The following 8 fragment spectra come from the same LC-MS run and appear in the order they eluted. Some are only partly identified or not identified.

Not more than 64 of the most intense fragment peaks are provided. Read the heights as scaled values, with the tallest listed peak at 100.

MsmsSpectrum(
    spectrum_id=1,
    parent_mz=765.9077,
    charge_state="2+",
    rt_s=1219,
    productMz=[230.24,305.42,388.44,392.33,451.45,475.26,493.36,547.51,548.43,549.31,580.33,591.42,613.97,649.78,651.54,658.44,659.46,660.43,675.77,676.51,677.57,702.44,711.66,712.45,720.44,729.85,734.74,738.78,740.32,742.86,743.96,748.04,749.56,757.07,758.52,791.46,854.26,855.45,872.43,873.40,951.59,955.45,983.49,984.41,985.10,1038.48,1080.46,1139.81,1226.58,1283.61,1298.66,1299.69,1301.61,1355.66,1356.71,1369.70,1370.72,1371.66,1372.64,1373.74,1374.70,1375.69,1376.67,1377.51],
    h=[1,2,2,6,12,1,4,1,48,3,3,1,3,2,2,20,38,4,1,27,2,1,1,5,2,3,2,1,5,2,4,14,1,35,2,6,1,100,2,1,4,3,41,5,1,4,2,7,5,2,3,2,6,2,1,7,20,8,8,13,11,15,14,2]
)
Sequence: [TMTpro]-STSC[Carbamidomethyl]DQPK[TMTpro]
Confidence: very strong, 99%
Error: +0.2 ppm | Source protein: Intercellular adhesion molecule 1 (ICAM1, P05362) | Specificity: one end was not made by the enzyme | Residues whose order the peaks leave open: none
Fragment matches: 392.33 is b1, 451.45 is y1, 493.36 is b2, 548.43 is y2, 549.31 is y2 13C, 580.33 is b3, 658.44 is y3-H2O, 659.46 is y3-NH3, 660.43 is y3-NH3 13C, 676.51 is y3, 677.57 is y3 13C, 712.45 is a4, 740.32 is b4, 757.07 is prec-H2O++, 791.46 is y4, 855.45 is b5, 951.59 is y5, 955.45 is a6, 983.49 is b6, 984.41 is b6 13C, 1038.48 is y6

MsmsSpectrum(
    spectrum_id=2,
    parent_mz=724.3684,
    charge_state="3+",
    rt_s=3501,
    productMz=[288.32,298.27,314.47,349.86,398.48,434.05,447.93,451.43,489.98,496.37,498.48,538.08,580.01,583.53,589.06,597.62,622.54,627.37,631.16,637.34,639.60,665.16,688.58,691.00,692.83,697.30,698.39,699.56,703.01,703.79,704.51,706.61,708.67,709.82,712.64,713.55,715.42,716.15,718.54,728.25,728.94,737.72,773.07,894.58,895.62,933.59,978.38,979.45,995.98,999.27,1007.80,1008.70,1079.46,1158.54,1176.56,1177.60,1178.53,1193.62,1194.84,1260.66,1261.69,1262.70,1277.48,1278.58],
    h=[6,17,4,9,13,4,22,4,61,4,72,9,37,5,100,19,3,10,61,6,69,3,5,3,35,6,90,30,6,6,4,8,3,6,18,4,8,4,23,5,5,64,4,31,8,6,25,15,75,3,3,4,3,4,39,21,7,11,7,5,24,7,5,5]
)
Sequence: [TMTpro]-PGPAAPVTPTPGC[Carbamidomethyl]C[Carbamidomethyl]TDLR
Confidence: strong, 90%
Error: -0.1 ppm | Source protein: Ras association domain-containing protein 7 (RASSF7, Q02833) | Residues whose order the peaks leave open: P1-A4, P11-D16, L17-R18
Fragment matches: 288.32 is y2, 349.86 is b5++, 398.48 is b6++, 447.93 is b7++, 489.98 is y8++, 498.48 is b8++, 538.08 is b9-H2O++, 589.06 is y10++, 597.62 is b10++, 627.37 is b4, 639.60 is y11++, 698.39 is b5, 699.56 is b5 13C, 718.54 is prec-H2O+++, 737.72 is y13++, 773.07 is y14++, 894.58 is b7, 895.62 is b7 13C, 933.59 is b16-H2O++, 978.38 is y8, 979.45 is y8 13C, 1079.46 is y9, 1158.54 is y10-H2O, 1176.56 is y10, 1177.60 is y10 13C, 1193.62 is b10, 1277.48 is y11

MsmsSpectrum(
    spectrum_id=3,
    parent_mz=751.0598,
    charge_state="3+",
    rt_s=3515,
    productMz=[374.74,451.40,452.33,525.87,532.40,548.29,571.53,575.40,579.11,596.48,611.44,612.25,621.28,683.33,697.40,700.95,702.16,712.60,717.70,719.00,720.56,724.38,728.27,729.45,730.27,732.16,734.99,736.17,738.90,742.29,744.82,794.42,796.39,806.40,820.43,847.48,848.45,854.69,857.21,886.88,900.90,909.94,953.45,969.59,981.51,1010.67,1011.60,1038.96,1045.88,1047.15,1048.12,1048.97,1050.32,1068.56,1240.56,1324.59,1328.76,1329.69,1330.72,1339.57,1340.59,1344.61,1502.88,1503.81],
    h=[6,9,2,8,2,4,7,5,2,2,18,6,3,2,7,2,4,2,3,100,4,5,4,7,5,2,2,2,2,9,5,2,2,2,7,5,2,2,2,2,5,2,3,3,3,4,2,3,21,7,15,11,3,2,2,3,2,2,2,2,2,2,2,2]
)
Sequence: [TMTpro]-YQSLGQC[Carbamidomethyl]VYVHC[Carbamidomethyl]K[TMTpro] at M+1
Confidence: very strong, 99%
Source protein: Phosphatidylglycerophosphatase and protein-tyrosine phosphatase 1 (PTPMT1, Q8WUK0) | Residues whose order the peaks leave open: Y1-Q2, G5-Q6
Fragment matches: 374.74 is y3++, 451.40 is y1, 452.33 is y1 13C, 571.53 is b7++, 596.48 is b2, 611.44 is y2, 612.25 is y2 13C, 683.33 is b3, 719.00 is y9-H2O++, 796.39 is b4, 820.43 is b11++, 847.48 is y4, 848.45 is y4 13C, 981.51 is b6, 1010.67 is y5, 1011.60 is y5 13C, 1240.56 is b8, 1502.88 is b10, 1503.81 is b10 13C

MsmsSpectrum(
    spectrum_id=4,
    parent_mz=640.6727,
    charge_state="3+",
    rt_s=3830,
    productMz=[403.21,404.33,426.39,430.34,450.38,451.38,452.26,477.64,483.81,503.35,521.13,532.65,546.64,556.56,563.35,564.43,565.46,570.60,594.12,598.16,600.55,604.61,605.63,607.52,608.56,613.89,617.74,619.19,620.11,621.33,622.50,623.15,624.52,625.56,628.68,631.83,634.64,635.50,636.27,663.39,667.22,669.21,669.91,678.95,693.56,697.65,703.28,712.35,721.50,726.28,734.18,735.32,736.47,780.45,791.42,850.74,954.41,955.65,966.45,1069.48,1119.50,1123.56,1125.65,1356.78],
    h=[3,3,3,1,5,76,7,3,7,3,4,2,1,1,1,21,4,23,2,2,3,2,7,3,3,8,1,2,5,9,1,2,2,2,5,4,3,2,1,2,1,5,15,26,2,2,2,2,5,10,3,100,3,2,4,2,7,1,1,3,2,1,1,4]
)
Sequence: [TMTpro]-VVC[Carbamidomethyl]AGYDN[Deamidated]GDIK[TMTpro]
Confidence: very strong, 98%
Error: +0.4 ppm | Source protein: Dynein axonemal assembly factor 10 (DNAAF10, Q96MX6) | Residues whose order the peaks leave open: V1-V2, A4-G5, N8-G9
Fragment matches: 426.39 is y5++, 451.38 is y1, 452.26 is y1 13C, 477.64 is b6++, 483.81 is y6++, 503.35 is b2, 564.43 is y2, 621.33 is b9++, 663.39 is b3, 669.91 is b10-H2O++, 678.95 is b10++, 726.28 is b11-H2O++, 735.32 is b11++, 791.42 is b5, 954.41 is b6, 1069.48 is b7, 1356.78 is b10

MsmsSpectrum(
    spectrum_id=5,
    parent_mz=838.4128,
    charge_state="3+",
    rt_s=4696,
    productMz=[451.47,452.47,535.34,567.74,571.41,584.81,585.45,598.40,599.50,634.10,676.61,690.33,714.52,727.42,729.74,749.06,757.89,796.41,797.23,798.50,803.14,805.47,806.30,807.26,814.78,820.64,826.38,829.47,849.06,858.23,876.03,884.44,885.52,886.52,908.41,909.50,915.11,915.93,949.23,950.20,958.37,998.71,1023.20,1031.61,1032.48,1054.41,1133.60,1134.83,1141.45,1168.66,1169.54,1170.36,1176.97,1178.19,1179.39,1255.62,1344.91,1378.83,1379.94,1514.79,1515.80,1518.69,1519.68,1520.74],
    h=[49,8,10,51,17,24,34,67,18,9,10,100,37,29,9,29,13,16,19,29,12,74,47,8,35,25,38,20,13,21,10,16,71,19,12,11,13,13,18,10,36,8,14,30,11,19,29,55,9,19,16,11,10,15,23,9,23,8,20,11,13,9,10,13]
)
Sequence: [TMTpro]-VMNM[Oxidation]EESNN[Deamidated]GSLSAEFK[TMTpro] at M+1
Confidence: strong, 85%
Alternative assignments: [TMTpro]-VMNM[Oxidation]EESN[Deamidated]NGSLSAEFK[TMTpro] at M+1 [very weak, 5%]
Source protein: Signal transducer and activator of transcription 3 (STAT3, P40763) | Residues whose order the peaks leave open: V1-M2, N3-M4, N9-G10
Fragment matches for the leading candidate: 451.47 is y1, 452.47 is y1 13C, 535.34 is b2, 598.40 is y2, 599.50 is y2 13C, 714.52 is b10++, 727.42 is y3, 729.74 is y11++, 749.06 is b11-H2O++, 757.89 is b11++, 796.41 is b4, 798.50 is y4, 805.47 is b12-H2O++, 814.78 is b12++, 849.06 is b13-H2O++, 884.44 is b14-H2O++, 885.52 is y5, 886.52 is y5 13C, 908.41 is b5-NH3, 958.37 is b15++, 998.71 is y6, 1031.61 is b16++, 1054.41 is b6, 1141.45 is b7, 1255.62 is b8, 1514.79 is b11, 1515.80 is b11 13C

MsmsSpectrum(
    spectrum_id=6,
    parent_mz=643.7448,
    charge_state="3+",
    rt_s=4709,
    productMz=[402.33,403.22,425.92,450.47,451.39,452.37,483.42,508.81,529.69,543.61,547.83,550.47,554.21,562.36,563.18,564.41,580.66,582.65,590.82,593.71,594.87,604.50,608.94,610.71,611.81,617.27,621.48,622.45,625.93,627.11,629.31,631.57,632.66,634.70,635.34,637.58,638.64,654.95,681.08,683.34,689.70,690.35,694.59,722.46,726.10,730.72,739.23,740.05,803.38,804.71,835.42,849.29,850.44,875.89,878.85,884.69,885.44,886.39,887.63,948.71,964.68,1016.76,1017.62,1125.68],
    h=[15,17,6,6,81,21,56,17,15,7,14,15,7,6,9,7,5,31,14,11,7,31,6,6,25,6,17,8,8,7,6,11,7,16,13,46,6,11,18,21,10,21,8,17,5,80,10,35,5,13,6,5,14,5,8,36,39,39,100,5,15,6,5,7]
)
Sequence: [TMTpro]-K[TMTpro]IN[Deamidated]ELTGIK[TMTpro]
Confidence: very strong, 98%
Error: -0.1 ppm | Source protein: 26S proteasome regulatory subunit 7 (PSMC2, P35998) | Residues whose order the peaks leave open: K1-I2
Fragment matches: 425.92 is b2++, 451.39 is y1, 452.37 is y1 13C, 547.83 is b4++, 604.50 is b5++, 621.48 is y3, 622.45 is y3 13C, 654.95 is b6++, 683.34 is b7++, 722.46 is y4, 740.05 is b8++, 948.71 is b3-NH3, 964.68 is y6

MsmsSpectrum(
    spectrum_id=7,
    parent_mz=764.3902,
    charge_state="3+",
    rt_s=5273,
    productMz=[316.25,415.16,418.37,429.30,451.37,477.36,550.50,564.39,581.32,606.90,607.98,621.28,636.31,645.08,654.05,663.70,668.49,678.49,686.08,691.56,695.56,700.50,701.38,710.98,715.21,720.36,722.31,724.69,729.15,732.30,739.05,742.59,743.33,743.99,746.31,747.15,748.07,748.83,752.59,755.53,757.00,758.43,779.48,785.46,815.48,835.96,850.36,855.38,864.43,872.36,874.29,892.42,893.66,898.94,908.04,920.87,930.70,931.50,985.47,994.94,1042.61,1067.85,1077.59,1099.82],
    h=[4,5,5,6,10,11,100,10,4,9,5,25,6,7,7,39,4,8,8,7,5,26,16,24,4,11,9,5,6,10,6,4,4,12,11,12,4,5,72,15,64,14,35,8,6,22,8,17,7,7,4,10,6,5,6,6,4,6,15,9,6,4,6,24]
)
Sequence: [TMTpro]-IYSFGLGGN[Deamidated]GQLGTGSTSNR
Confidence: very strong, 98%
Error: -1.2 ppm | Source protein: Probable E3 ubiquitin-protein ligase HERC4 (HERC4, Q5GLZ8) | Residues whose order the peaks leave open: G5-L6, G10-Q11, T17-R20
Fragment matches: 418.37 is b1, 477.36 is y4, 550.50 is b8++, 564.39 is y5, 581.32 is b2, 621.28 is y6, 654.05 is y14++, 668.49 is b3, 700.50 is b11++, 722.31 is y7, 739.05 is y16++, 757.00 is b12++, 779.48 is y8, 815.48 is b4, 835.96 is b14++, 892.42 is y9, 908.04 is b16++, 985.47 is b6, 1042.61 is b7, 1077.59 is y11, 1099.82 is b8

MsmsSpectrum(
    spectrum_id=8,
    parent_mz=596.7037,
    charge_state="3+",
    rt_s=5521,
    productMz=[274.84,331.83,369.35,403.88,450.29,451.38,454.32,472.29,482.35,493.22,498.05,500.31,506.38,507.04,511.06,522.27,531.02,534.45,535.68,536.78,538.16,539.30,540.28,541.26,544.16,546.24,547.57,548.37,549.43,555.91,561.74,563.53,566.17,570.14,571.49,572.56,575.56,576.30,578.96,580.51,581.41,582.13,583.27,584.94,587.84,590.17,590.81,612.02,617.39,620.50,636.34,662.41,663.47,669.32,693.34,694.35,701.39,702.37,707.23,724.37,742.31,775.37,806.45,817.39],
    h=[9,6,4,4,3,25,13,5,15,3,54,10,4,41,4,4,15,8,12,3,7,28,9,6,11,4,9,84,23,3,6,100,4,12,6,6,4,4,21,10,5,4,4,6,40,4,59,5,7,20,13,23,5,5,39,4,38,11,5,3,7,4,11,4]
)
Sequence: [TMTpro]-DPALPTLLNPK[TMTpro] at M+1
Confidence: weak, 55%
Alternative assignments: [TMTpro]-M[Oxidation]EK[TMTpro]INPK[TMTpro] [weak, 40%]
Fragment matches for the leading candidate: 274.84 is y2++, 450.29 is b6++, 451.38 is y1, 498.05 is b7-H2O++, 507.04 is b7++, 544.16 is y7++, 548.37 is y2, 549.43 is y2 13C, 563.53 is b8++, 620.50 is b9++, 636.34 is y9++, 662.41 is y3, 663.47 is y3 13C, 701.39 is b4, 702.37 is b4 13C

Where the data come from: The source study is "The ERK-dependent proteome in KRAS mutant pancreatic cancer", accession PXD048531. Sample species: Homo sapiens. The sample: material: cultured cells; health: pancreatic ductal adenocarcinoma (KRAS mutant); extract: total peptides (global proteome); multiplexed conditions: SCH772984 1 uM vs vehicle (DMSO), 1 h and 24 h; fraction: 16. Digest: trypsin. Mass spectrometer Orbitrap Fusion Lumos, fragmentation CID. Fragment masses are of low resolution, good to about 0.5 m/z.